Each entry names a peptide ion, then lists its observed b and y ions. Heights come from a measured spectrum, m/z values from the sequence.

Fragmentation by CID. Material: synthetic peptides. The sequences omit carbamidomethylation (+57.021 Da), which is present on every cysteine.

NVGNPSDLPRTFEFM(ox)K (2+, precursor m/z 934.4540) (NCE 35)
271.14, 201 = b3; 294.15, 324 = y2; 385.18, 1630 = b4; 441.22, 1140 = y3; 482.24, 266 = b5; 536.27, 109 = y8++; 569.27, 296 = b6; 570.26, 653 = y4; 576.29, 94 = b11++; 592.81, 368 = y9++;
650.32, 674 = y10++; 684.29, 5142 = b7; 693.84, 202 = y11++; 714.35, 452 = b13++; 717.33, 481 = y5; 742.37, 6968 = y12++; 787.88, 889 = b14++; 797.38, 1891 = b8; 799.39, 1982 = y13++; 818.38, 801 = y6;
827.90, 9258 = y14++; 861.40, 1376 = b15++; 877.43, 2379 = y15++; 894.43, 6519 = b9; 974.48, 373 = y7; 1050.53, 681 = b10; 1071.53, 5244 = y8; 1151.58, 413 = b11; 1184.61, 10000 = y9; 1298.65, 888 = b12;
1299.64, 1483 = y10; 1386.67, 554 = y11; 1427.69, 2874 = b13; 1483.72, 5464 = y12; 1574.76, 1371 = b14; 1597.77, 275 = y13; 1654.79, 615 = y14; 1721.80, 259 = b15

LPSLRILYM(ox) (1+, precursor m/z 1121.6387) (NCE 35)
329.12, 29 = y2; 411.26, 106 = b4; 442.20, 44 = y3; 567.36, 1512 = b5; 680.45, 419 = b6; 711.39, 177 = y5; 793.53, 833 = b7; 824.47, 386 = y6; 911.50, 2356 = y7; 956.59, 10000 = b8;
1008.55, 196 = y8

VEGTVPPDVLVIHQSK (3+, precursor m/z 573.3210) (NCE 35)
229.12, 1048 = b2; 234.14, 31 = y2; 250.13, 4 = y4++; 286.14, 91 = b3; 306.68, 29 = y5++; 356.21, 36 = y6++; 362.20, 57 = y3; 387.19, 198 = b4; 412.75, 32 = y7++; 462.29, 214 = y8++;
486.26, 465 = b5; 499.26, 121 = y4; 519.80, 10 = y9++; 568.33, 44 = y10++; 583.31, 4 = b6; 612.35, 70 = y5; 616.85, 4834 = y11++; 666.39, 944 = y12++; 678.88, 83 = b13++; 680.36, 16 = b7;
711.41, 85 = y6; 716.91, 405 = y13++; 745.42, 10000 = y14++; 786.43, 32 = b15++; 795.39, 43 = b8; 809.94, 616 = y15++; 824.50, 31 = y7; 923.57, 53 = y8; 1007.54, 19 = b10; 1038.59, 7 = y9;
1106.61, 8 = b11; 1135.65, 14 = y10; 1232.70, 63 = y11

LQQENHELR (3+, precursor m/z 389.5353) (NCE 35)
175.12, 646 = y1; 209.13, 133 = y3++; 242.15, 3687 = b2; 277.66, 554 = y4++; 288.20, 1725 = y2; 334.68, 1663 = y5++; 370.21, 1324 = b3; 375.68, 1166 = b6++; 399.20, 645 = y6++; 417.25, 924 = y3;
440.20, 560 = b7++; 463.23, 10000 = y7++; 499.25, 700 = b4; 527.26, 4570 = y8++; 554.30, 260 = y4; 613.29, 76 = b5; 668.35, 146 = y5; 750.35, 67 = b6; 797.39, 45 = y6; 879.40, 12 = b7;
925.45, 6 = y7

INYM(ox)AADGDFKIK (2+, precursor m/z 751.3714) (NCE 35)
228.13, 490 = b2; 260.20, 500 = y2; 354.21, 24 = y6++; 388.29, 445 = y3; 391.20, 966 = b3; 447.24, 40 = y8++; 535.36, 3164 = y4; 538.23, 976 = b4; 556.28, 496 = y10++; 609.27, 952 = b5;
637.81, 6870 = y11++; 650.39, 347 = y5; 678.32, 399 = b12++; 680.31, 1036 = b6; 694.83, 3345 = y12++; 707.41, 10000 = y6; 795.33, 4214 = b7; 822.44, 3098 = y7; 852.36, 160 = b8; 893.47, 3901 = y8;
964.51, 5044 = y9; 967.38, 1453 = b9; 1111.55, 2203 = y10; 1114.45, 575 = b10; 1242.55, 700 = b11; 1274.61, 1381 = y11; 1355.63, 1621 = b12; 1388.65, 68 = y12

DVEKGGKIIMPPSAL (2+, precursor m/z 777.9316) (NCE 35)
290.17, 41 = y3; 344.15, 170 = b3; 387.22, 895 = y4; 414.23, 68 = b8++; 472.24, 215 = b4; 484.28, 10000 = y5; 485.29, 1783 = y9++; 529.26, 136 = b5; 536.30, 272 = b10++; 542.32, 114 = y11++;
586.28, 352 = b6; 606.36, 898 = y12++; 615.32, 1412 = y6; 633.35, 265 = b12++; 670.88, 9243 = y13++; 676.87, 684 = b13++; 712.38, 3391 = b14++; 714.38, 826 = b7; 720.42, 2871 = y14++; 728.40, 733 = y7;
827.46, 424 = b8; 841.49, 299 = y8; 940.55, 2034 = b9; 969.58, 156 = y9; 1026.60, 373 = y10; 1071.59, 9624 = b10; 1083.62, 1440 = y11; 1168.64, 504 = b11; 1211.72, 207 = y12; 1265.69, 8 = b12;
1340.76, 275 = y13; 1352.72, 26 = b13; 1423.76, 21 = b14

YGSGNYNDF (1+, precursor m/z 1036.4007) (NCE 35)
395.16, 213 = y3; 479.19, 534 = b5; 558.22, 985 = y4; 642.25, 1636 = b6; 672.26, 228 = y5; 729.28, 662 = y6; 756.29, 1464 = b7; 816.32, 1304 = y7; 871.32, 10000 = b8; 873.34, 452 = y8